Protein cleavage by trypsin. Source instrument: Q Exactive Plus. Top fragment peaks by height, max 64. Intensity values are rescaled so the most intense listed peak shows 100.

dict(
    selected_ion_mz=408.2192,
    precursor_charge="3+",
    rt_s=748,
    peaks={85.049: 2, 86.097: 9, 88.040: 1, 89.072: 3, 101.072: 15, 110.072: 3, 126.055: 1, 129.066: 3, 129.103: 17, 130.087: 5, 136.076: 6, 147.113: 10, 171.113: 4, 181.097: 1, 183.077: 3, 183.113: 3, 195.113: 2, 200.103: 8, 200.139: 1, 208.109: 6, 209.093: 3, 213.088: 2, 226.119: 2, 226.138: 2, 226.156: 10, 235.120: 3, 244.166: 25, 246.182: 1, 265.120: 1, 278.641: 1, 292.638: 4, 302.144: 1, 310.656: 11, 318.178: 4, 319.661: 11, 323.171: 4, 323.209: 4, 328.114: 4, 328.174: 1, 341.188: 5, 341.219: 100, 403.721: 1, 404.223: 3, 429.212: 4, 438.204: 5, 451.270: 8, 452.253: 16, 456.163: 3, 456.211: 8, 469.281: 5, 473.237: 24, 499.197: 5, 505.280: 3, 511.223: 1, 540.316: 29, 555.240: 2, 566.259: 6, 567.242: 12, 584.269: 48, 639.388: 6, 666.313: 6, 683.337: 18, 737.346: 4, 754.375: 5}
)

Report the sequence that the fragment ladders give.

With m/z 408.2192 and charge 3+, the precursor has a neutral mass of 1221.636 Da.

Stepping through the y ions from the C-terminus, beginning from water plus a proton (19.018):
y1 147.113: +128.095 = K
y2 244.166: +97.053 = P
y3 341.219: +97.053 = P
y4 469.281: +128.062 = Q
y5 540.316: +71.035 = A
y6 639.388: +99.072 = V
Last y ion to whole peptide (MH+): 583.26 = a gap that this step does not resolve

b series (read from the N-terminus; start 1.007, a proton):
b2 226.156: +225.149 = a gap (could be K + P, in either order)
b4 456.211: +230.055 = perhaps D + D
b5 584.269: +128.058 = Q
b6 683.337: +99.068 = V
b7 754.375: +71.038 = A

From these steps alone: [gap 225.149][gap 230.055]QVAQPPK.

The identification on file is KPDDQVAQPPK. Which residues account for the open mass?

The gap of 225.149 is KP, calculated 225.148.
The gap of 230.055 is DD, calculated 230.054.
The whole peptide comes to 1221.635 Da, against 1221.636 measured.

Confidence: firm, 99%
Peak labels:
- 147.11: y1+
- 244.17: y2+
- 341.22: y3+
- 171.11: y3++
- 469.28: y4+
- 540.32: y5+
- 639.39: y6+
- 226.16: b2+
- 456.21: b4+
- 584.27: b5+
- 292.64: b5++
- 683.34: b6+
- 754.38: b7+
- 129.10: y1-H2O+
- 130.09: y1-NH3+
- 323.21: y3-H2O+
- 451.27: y4-H2O+
- 452.25: y4-NH3+
- 323.17: b3-H2O+
- 438.20: b4-H2O+
- 566.26: b5-H2O+
- 567.24: b5-NH3+
- 666.31: b6-NH3+
- 737.35: b7-NH3+
- 195.11: internal PP
- 200.10: internal AQ
- 213.09: internal PD
- 226.12: internal QP
- 328.11: internal PDD
- 555.24: internal PDDQV
- 88.04: imm. D
- 101.07: imm. Q